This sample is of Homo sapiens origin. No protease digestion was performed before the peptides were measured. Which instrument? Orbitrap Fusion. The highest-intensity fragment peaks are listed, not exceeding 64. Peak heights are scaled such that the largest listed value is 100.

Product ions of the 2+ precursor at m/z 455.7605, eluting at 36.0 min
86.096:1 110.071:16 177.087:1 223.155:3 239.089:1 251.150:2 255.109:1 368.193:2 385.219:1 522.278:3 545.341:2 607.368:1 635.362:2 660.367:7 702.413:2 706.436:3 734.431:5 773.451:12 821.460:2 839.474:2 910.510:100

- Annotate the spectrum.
  177.087 = y2 +SA; 545.341 = y5 +RLV; 660.367 = y6 +D; 773.451 = y7 +L; 251.150 = b2 +HL; 522.278 = b4 +DR; 635.362 = b5 +L; 734.431 = b6 +V; 821.460 = b7 +S; 223.155 = a2; 607.368 = a5; 706.436 = a6; 910.510 = prec; 385.219 = internal LDR; 86.096 = imm. L/I; 110.071 = imm. H

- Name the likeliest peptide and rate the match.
  HLDRLVSA
How sure: 0.99